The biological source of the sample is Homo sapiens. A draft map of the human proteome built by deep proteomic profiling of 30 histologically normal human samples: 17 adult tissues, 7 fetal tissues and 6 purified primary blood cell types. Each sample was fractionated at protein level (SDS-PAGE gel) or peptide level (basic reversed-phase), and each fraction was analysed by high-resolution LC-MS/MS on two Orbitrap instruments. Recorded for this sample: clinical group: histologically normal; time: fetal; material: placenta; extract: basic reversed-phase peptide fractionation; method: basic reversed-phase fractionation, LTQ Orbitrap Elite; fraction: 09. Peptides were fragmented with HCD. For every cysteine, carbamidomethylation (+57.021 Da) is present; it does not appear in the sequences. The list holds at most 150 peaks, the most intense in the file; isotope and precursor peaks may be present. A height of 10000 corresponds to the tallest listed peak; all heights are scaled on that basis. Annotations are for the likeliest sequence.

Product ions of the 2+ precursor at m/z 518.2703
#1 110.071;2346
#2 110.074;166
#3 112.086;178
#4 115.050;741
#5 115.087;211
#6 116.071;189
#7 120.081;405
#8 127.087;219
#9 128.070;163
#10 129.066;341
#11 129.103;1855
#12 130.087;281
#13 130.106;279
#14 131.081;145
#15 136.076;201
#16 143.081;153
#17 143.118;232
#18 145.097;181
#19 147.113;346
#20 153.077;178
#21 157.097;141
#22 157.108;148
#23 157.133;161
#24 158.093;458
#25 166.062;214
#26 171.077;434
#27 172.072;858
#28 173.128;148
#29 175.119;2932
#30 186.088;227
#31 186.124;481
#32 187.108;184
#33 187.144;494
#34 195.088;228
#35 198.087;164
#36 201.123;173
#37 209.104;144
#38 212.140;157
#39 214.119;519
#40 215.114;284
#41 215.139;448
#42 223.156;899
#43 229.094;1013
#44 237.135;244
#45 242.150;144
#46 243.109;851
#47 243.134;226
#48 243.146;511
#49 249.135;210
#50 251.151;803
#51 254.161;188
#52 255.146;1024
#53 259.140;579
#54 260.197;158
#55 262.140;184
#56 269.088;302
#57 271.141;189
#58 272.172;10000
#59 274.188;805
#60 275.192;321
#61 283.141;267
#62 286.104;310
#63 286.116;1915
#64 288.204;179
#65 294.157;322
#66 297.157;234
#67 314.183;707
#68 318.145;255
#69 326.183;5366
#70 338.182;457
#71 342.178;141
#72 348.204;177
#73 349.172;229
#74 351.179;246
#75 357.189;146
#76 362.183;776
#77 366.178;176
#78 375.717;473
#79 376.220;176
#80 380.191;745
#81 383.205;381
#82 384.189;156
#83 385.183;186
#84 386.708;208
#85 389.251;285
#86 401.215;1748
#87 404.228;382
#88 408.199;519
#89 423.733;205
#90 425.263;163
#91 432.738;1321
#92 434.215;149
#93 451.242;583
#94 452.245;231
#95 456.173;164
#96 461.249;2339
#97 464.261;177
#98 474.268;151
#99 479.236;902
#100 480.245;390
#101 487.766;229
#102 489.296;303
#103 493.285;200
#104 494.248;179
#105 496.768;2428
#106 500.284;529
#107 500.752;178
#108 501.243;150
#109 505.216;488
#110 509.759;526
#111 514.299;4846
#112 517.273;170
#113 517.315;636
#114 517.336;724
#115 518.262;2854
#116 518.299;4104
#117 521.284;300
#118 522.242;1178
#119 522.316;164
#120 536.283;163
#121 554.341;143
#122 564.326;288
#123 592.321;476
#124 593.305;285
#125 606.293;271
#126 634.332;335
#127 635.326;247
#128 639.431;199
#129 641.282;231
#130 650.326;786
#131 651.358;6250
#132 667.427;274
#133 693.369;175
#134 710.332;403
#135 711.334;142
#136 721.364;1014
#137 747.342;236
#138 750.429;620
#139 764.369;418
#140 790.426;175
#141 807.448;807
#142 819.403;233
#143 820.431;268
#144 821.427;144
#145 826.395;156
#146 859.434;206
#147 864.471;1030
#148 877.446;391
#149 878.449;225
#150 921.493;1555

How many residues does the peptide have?
Residue count: 10.

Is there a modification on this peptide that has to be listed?
Yes, this peptide carries carbamylation on the N-terminus.

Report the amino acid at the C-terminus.
Arginine, written R.

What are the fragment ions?
175.12,y1 +R
272.17,y2 +P
401.22,y3 +E
514.30,y4 +I
651.36,y5 +H
326.18,y5(2+)
750.43,y6 +V
375.72,y6(2+)
807.45,y7 +G
404.23,y7(2+)
864.47,y8 +G
432.74,y8(2+)
921.49,y9 +G
461.25,y9(2+)
115.05,b1 +[+43.0058]-A
172.07,b2 +G
229.09,b3 +G
286.12,b4 +G
385.18,b5 +V
522.24,b6 +H
635.33,b7 +I
764.37,b8 +E
157.11,y1-18
158.09,y1-17
254.16,y2-18
255.15,y2-17
383.21,y3-18
384.19,y3-17
634.33,y5-17
790.43,y7-17
423.73,y8-18(2+)
357.19,a5
494.25,a6
509.76,parent-17(2+)
129.10,GV-28 internal
157.10,GV internal
214.12,GGV internal
215.14,IE-28 internal
223.16,HI-28 internal
237.14,VH internal
243.13,IE internal
251.15,HI internal
271.14,GGGV internal
294.16,GVH internal
351.18,GGVH internal
362.18,HIE-18 internal
380.19,HIE internal
110.07,immonium H
112.09,immonium R-17
130.11,GV-28 internal isotope
376.22,y6(2+) isotope

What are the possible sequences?
[+43.0058]-AGGGVHIEPR 99%

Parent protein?
NADH dehydrogenase [ubiquinone] 1 beta subcomplex subunit 2, mitochondrial (NDUFB2, O95178), residues 34 to 43.

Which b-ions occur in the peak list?
b1, b2, b3, b4, b5, b6, b7 and b8.

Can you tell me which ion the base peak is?
Ion y2 is the peak at m/z 272.172: the last 2 residues (PR), charge 1+.

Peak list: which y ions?
y1, y2, y3, y4, y5, y6, y7, y8 and y9.